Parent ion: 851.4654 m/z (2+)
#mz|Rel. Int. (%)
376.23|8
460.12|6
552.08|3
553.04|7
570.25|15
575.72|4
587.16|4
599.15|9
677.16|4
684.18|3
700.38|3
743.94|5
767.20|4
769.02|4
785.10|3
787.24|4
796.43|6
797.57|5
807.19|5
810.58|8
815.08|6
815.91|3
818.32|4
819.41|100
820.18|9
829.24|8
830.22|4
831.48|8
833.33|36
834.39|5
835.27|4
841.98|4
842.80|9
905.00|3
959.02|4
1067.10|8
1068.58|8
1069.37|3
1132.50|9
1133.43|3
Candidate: (+229.16)-DDIQK(+42.01)M(+15.99)NPPK(+229.16)
Estimated confidence: highly likely, 90%
Modified residues: a TMT 6/10/11-plex tag on the N-terminus, acetylation on K5, oxidation on M6 and a TMT 6/10/11-plex tag on K10
Molecular formula: C68[13C]8H126N16[15N]2O23S
Backbone bonds with an ion: 4 of 9
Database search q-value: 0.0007
Labelled peaks:
376.23  y1
460.12  b2
570.25  y3
831.48  y5
1132.50  b7
1133.43  b7 iso1

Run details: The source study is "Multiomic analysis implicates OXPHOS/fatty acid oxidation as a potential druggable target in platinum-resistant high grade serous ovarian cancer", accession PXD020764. Sample source (organism): Homo sapiens. The sample: material: cells; health: high grade serous ovarian cancer; extract: acetyl-lysine peptide enrichment (acetylome); multiplexed conditions: cell line pairs (platinum-sensitive and resistant), carboplatin 8 h, 24 h or vehicle, plus bridge channel. Digestion of the proteins employed trypsin. Which instrument and fragmentation? Orbitrap Fusion and CID. Fragments were measured at unit resolution, so match them within 0.5 m/z.